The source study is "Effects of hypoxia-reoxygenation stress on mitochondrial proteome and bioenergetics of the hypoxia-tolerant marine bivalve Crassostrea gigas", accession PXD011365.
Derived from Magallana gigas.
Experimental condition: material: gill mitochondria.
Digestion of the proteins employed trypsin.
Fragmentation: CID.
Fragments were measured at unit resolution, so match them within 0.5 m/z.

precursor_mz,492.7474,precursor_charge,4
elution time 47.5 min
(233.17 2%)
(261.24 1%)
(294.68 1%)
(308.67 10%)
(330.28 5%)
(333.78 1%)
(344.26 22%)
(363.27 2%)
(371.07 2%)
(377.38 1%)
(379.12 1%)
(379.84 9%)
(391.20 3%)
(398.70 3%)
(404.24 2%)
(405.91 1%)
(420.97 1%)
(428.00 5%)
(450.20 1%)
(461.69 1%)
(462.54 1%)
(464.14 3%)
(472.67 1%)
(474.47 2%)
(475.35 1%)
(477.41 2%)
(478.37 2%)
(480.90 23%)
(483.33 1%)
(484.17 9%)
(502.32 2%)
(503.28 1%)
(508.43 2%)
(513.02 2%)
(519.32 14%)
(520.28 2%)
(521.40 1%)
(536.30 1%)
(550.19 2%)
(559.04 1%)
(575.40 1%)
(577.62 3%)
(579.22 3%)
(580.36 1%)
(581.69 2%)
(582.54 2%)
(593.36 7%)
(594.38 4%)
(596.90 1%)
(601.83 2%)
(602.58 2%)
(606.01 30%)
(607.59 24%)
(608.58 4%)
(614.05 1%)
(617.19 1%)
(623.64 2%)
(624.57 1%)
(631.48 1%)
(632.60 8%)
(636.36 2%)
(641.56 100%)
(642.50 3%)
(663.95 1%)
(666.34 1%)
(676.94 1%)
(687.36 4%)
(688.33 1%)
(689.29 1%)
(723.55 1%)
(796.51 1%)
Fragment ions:
308.67 → b5^2+
344.26 → b6^2+
363.27 → y3
379.84 → b7^2+
477.41 → y8^2+
484.17 → y14^3+
513.02 → y9^2+
519.32 → b4
520.28 → b4 isotope
579.22 → y5
606.01 → y11^2+
632.60 → y12-H2O^2+
641.56 → y12^2+
687.36 → b6
688.33 → b6 isotope
Sequence: KFENPAAGEAFVKDTMGR 99%
PTMs: none; Elemental formula: C86H134N24O27S; Intensity explained: 59%; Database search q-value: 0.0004